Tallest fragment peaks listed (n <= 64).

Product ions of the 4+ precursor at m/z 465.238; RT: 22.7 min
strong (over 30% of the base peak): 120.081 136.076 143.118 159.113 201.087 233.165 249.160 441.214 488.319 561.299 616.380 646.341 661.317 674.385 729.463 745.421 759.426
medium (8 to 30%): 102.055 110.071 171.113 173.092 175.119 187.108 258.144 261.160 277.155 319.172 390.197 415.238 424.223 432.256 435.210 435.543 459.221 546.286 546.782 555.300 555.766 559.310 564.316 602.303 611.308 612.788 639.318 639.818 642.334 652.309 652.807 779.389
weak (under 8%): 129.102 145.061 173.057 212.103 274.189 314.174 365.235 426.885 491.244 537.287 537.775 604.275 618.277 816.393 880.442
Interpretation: FLYLPNETTHSGSHVR 99%
Elemental formula: C83H124N24O25
Bonds covered: 12 of 15
Protein: Na(+)-translocating NADH-quinone reductase subunit B (nqrB, F0RB64)
Species: Cellulophaga lytica
Neutral mass: 1856.923 Da
Residues whose order the peaks leave open: F1-L2, G12-H14
Matched peaks: 102.06 (Imm-E) | 110.07 (Imm-H) | 120.08 (Imm-F) | 136.08 (Imm-Y) | 175.12 (y1) | 233.17 (a2) | 261.16 (b2) | 274.19 (y2) | 390.20 (y7++) | 424.22 (b3) | 441.21 (y12+++) | 491.24 (y9++) | 537.29 (y5-H2O) | 555.30 (y5) | 555.77 (y10++) | 604.28 (y11-NH3++) | 612.79 (y11++) | 642.33 (y6) | 652.31 (b11++) | 652.81 (y12-NH3++) | 661.32 (y12++) | 779.39 (y7) | 880.44 (y8)

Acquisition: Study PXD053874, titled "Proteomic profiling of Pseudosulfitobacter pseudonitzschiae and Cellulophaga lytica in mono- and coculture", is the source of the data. Species listed for the study: Cellulophaga lytica and Pseudosulfitobacter pseudonitzschiae. Experimental condition: material: cells from agar colonies; medium: RMAR agar (1.2% agar). enzyme=trypsin. Acquisition details: instrument Orbitrap Exploris 480, fragmentation HCD.